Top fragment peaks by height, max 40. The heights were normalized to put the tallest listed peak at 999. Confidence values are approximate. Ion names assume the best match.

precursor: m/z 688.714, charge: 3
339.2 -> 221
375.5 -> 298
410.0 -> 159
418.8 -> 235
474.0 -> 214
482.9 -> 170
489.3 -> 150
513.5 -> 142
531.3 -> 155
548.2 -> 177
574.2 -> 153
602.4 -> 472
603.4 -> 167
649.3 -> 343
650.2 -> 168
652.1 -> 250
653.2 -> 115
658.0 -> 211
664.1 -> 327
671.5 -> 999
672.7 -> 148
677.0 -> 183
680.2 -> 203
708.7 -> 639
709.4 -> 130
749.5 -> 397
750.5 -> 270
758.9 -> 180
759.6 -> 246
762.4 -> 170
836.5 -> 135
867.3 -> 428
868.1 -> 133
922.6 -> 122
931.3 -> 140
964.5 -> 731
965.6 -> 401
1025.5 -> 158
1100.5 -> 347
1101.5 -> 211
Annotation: {"y(5)": 548.2, "y(6)": 649.3, "y(7)": 762.4, "y(10)": 1100.5, "b(2)": 489.3, "b(3)": 602.4, "b(4)": 749.5, "b(5)": 836.5, "b(6)": 964.5, "b(9)++": 652.1, "b(10)++": 708.7, "b(11)++": 758.9, "b(13)++": 867.3, "b(14)++": 931.3, "b(3) isotope": 603.4, "y(6) isotope": 650.2, "b(6) isotope": 965.6, "y(10) isotope": 1101.5}
Proposed peptides:
  [TMTpro]-AILFSQPLQITDTQQG	confident
PTMs: a TMTpro tag on the N-terminus
Chemical formula: C86[13C]7H151N21[15N]2O29
Monoisotopic mass: 2063.1224 Da
Intensity explained: 52%
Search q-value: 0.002
Source protein: NHL repeat-containing protein 2 (NHLRC2, Q8NBF2)
Peptide ends: one end was not made by the enzyme
Residues the ladder does not order: A1-I2, P7-Q9, D12-T13, Q15-G16

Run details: The biological material was derived from Homo sapiens. Conditions of this sample: strain: HEK293; material: streptavidin pulldown of cell lysate; extract: biotinylated proteins (BASU proximity labelling, streptavidin enrichment); mixed conditions: ZIKV sfRNA-BoxB or control RNA motif, Zika virus or mock infection. Proteolysis was carried out with trypsin. Precursors were fragmented using CID; instrument: Q Exactive HF. MS2 resolution: low (0.5 m/z tolerance).